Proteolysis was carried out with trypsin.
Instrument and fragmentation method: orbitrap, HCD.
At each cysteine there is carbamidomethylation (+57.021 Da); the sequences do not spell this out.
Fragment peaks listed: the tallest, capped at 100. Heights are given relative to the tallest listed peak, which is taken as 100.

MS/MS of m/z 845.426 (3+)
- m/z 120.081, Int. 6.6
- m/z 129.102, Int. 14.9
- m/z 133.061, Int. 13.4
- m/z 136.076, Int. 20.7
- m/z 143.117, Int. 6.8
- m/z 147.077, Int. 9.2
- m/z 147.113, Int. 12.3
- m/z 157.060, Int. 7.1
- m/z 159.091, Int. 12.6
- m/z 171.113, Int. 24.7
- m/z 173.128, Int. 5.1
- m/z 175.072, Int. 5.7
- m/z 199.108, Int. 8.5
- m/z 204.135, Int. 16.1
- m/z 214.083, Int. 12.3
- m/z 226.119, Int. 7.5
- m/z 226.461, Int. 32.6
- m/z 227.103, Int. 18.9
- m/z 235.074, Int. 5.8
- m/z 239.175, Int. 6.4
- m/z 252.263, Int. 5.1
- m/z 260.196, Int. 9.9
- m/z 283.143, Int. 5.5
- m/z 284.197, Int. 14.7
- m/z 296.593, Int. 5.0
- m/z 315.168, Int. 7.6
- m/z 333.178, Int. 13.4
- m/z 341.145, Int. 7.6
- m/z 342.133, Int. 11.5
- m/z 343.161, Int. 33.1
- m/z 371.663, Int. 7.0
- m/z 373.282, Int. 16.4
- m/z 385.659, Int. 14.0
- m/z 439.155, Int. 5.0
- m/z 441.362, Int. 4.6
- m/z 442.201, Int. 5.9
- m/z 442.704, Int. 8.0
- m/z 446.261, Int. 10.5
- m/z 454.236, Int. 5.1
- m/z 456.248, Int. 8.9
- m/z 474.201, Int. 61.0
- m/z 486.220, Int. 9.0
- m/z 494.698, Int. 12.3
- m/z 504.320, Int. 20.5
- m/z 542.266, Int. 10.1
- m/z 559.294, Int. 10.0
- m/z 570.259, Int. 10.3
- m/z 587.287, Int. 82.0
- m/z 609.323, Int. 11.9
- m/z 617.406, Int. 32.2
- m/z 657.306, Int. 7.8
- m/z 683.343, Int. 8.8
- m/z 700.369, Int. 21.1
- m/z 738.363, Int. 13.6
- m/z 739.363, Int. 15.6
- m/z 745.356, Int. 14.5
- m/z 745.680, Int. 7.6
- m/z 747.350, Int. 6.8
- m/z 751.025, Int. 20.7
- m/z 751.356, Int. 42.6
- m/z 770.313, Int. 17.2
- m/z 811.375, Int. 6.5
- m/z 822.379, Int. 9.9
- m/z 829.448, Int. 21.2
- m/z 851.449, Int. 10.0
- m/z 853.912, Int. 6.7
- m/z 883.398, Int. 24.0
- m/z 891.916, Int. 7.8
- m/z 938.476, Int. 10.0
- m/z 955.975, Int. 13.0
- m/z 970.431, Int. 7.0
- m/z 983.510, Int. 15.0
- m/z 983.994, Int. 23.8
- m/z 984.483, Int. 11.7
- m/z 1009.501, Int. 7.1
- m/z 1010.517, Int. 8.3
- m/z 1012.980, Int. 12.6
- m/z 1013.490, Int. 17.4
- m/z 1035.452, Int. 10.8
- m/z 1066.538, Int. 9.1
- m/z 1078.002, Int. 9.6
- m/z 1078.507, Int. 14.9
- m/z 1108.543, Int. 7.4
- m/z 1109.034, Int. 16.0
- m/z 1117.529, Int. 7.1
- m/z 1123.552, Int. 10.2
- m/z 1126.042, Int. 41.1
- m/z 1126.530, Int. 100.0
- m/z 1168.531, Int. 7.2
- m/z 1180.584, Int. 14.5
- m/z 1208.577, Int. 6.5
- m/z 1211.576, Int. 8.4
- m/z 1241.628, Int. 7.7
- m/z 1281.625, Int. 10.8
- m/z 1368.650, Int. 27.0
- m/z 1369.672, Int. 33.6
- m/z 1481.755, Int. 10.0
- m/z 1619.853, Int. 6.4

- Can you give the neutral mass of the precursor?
  In daltons, 2533.256, from (m/z − 1.00728) × 3.

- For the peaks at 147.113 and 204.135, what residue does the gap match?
  The distance between the peaks is 57.022, which fits the residue mass of glycine (G), 57.021.

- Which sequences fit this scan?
  1) LGLPEDGFSHISTGGGASLEYLEGK: probable, 90%

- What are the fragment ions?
  751.36 [y(22)+++ iso1] | 1126.04 [y(22)++] | 1368.65 [y(14)+] | 171.11 [b(2)+] | 751.03 [y(22)+++] | 136.08 [Y immonium] | 1013.49 [y(20)++ iso1] | 204.14 [y(2)+] | 129.10 [y(1)-H2O+] | 284.20 [b(3)+] | 1180.58 [y(12)+] | 738.36 [y(6)+] | 333.18 [y(3)+] | 1012.98 [y(20)++] | 147.11 [y(1)+] | 609.32 [y(5)+] | 1281.63 [y(13)+] | 446.26 [y(4)+] | 1123.55 [y(11)+] | 938.48 [y(8)+] | 851.45 [y(7)+] | 1481.76 [y(15)+] | 1066.54 [y(10)+] | 315.17 [y(3)-H2O+] | 1009.50 [y(9)+] | 1117.53 [y(22)-NH3++] | 143.12 [a(2)+] | 120.08 [F immonium]